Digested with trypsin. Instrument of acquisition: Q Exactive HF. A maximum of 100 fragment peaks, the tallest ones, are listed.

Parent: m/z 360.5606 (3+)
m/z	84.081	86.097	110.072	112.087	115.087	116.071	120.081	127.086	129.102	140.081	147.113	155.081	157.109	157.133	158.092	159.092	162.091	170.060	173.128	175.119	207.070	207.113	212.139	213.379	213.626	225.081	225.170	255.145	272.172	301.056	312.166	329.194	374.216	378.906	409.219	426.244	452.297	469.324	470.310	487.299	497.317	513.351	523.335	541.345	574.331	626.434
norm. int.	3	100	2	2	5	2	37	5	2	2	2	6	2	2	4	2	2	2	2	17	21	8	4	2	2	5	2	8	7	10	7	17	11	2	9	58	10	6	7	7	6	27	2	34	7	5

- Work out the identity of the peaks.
  86.10 [immonium L/I], 112.09 [immonium R-NH3], 127.09 [b2-NH3++], 155.08 [internal PG], 157.11 [y1-H2O+], 158.09 [y1-NH3+], 175.12 [y1+], 213.63 [y4++], 255.15 [y2-NH3+], 272.17 [y2+], 312.17 [y3-NH3+], 329.19 [y3+], 409.22 [y4-NH3+], 426.24 [y4+], 452.30 [b4-H2O+], 470.31 [b4+], 513.35 [a5+], 523.34 [b5-H2O+], 541.35 [b5+]

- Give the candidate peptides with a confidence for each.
  RLVTAIPGPR (secure)

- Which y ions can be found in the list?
  y1, y2, y3 and y4.

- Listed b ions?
  b4 and b5.